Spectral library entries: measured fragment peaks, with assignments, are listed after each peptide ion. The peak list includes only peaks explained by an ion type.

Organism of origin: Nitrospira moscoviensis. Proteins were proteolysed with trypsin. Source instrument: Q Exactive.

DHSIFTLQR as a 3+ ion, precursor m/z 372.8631
86.097	63	immonium L/I
88.040	5	a1
101.071	5	immonium Q
110.071	13	immonium H
120.080	100	immonium F
175.118	33	y1
225.096	6	a2
253.092	35	b2
286.150	15	y2-NH3
303.176	36	y2
322.112	21	b3-H2O
340.124	31	b3
416.257	27	y3
435.197	15	b4-H2O
453.205	10	b4
517.308	20	y4
600.272	4	b5
646.366	4	y5-H2O
683.320	4	b6-H2O
ID confidence: secure

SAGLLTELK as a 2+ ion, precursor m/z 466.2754
74.061	7	immonium T
84.045	6	immonium E-H2O
84.081	23	immonium K-NH3
86.097	100	immonium L/I
102.055	3	immonium E
129.102	29	y1-H2O
130.086	8	y1-NH3
147.112	15	y1
159.076	7	b2
198.087	4	b3-H2O
260.195	3	y2
490.284	4	y4
ID confidence: secure

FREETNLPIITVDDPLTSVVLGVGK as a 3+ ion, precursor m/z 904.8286
186.123	7	y2-H2O
197.127	9	int IT-H2O
201.122	14	int TV
204.133	38	y2
211.143	48	int LP
213.159	11	int VL
215.138	15	int IT
294.179	8	int PLT-H2O
303.202	7	y3
312.190	12	int PLT
324.227	11	int LPI
326.170	7	int DPL
360.222	33	y4
431.176	7	int TVDD
437.209	9	b7-NH3 2+
445.719	16	b7 2+
473.306	32	y5
485.731	7	b8-NH3 2+
494.246	23	b8 2+
550.787	7	b9 2+
572.374	24	y6
597.360	7	int PLTSVV
671.442	10	y7
777.349	36	b6
859.521	24	y9
862.436	37	a7
890.432	100	b7
1069.660	42	y11
1072.571	29	a9
1100.567	64	b9
1184.686	12	y12
1185.664	25	a10
1213.650	23	b10
1296.687	15	b11-H2O
1299.709	29	y13
1398.780	7	y14
1499.819	9	y15
1643.824	18	b14
ID confidence: secure